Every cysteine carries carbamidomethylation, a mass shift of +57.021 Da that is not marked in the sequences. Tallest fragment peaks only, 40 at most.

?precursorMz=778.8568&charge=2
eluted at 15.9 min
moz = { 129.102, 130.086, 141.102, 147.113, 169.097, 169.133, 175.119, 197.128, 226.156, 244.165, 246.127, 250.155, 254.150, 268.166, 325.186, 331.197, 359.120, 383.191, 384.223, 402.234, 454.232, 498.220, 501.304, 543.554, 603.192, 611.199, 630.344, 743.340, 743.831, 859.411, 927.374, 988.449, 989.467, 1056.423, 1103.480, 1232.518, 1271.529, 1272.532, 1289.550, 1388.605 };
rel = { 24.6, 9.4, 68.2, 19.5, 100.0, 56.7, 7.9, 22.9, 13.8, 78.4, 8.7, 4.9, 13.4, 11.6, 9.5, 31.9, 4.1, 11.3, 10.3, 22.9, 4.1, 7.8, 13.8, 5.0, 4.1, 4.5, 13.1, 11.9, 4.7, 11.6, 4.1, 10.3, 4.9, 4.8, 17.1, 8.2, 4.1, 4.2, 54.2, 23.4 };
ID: APVGEDENDEVASPK
Conf.: almost certain, 99%
Formula: C64H101N17O28; Calculated mass: 1555.7002 Da; Precursor mass error: -0.7 ppm; Cleavages seen: 13 of 14; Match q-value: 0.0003; Observed mass: 1555.699 Da
Assigned peaks:
* 147.11 = y1
* 244.17 = y2
* 331.20 = y3
* 402.23 = y4
* 501.30 = y5
* 630.34 = y6
* 859.41 = y8
* 988.45 = y9
* 1103.48 = y10
* 1232.52 = y11
* 1289.55 = y12
* 1388.61 = y13
* 743.34 = y14^2+
* 169.10 = b2
* 268.17 = b3
* 325.19 = b4
* 454.23 = b5
* 927.37 = b9
* 1056.42 = b10
* 129.10 = y1-H2O
* 130.09 = y1-NH3
* 226.16 = y2-H2O
* 384.22 = y4-H2O
* 1271.53 = y12-H2O
* 1272.53 = y12-NH3
* 250.16 = b3-H2O
* 141.10 = a2
* 169.13 = int. PV-CO
* 197.13 = int. PV
* 254.15 = int. PVG
* 359.12 = int. DEN
* 383.19 = int. PVGE
* 498.22 = int. PVGED

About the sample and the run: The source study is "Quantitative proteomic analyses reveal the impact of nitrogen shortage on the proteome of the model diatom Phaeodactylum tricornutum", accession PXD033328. Sample source (organism): Phaeodactylum tricornutum. The sample: strain: Pt1 CCMP2561; material: cells; time: 7 days. Proteins were digested with trypsin. Instrument: Q Exactive HF (fragmentation by HCD).